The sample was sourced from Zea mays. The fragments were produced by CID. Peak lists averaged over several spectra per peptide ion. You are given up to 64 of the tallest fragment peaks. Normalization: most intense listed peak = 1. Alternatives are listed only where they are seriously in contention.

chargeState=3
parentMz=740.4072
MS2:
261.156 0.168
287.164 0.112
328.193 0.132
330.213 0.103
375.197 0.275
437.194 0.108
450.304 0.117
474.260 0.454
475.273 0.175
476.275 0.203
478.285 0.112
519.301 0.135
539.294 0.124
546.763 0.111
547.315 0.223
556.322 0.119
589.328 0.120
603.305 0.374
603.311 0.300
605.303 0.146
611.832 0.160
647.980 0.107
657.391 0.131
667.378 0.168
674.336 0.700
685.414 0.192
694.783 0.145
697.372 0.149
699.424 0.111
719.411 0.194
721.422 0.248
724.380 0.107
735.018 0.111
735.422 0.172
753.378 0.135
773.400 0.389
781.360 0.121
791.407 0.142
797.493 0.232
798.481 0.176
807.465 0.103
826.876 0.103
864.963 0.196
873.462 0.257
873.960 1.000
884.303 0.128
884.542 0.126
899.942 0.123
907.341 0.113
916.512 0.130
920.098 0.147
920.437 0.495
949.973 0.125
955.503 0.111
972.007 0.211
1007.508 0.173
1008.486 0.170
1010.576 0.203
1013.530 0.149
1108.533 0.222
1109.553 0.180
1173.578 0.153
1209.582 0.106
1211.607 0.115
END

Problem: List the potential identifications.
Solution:
1) LFNVPLLNVTTSFVAEQQAK (confidence 99%)

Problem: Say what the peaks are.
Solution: 261.156 = b2, 328.193 = y3-H2O, 375.197 = b3, 437.194 = int TTSF, 474.260 = b4, 603.311 = y5, 605.303 = y11^2+, 667.378 = b6-NH3, 674.336 = y6, 773.400 = y7, 797.493 = b7, 864.963 = y16-NH3^2+, 873.462 = y16^2+, 920.437 = y8, 1007.508 = y9, 1010.576 = b9, 1108.533 = y10, 1109.553 = y10 iso1, 1209.582 = y11

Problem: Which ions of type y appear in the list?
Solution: y5, y6, y7, y8, y9, y10, y11 and y16.

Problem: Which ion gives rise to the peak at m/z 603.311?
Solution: For m/z 603.311, the assignment is y5: the last 5 residues (EQQAK), charge 1+.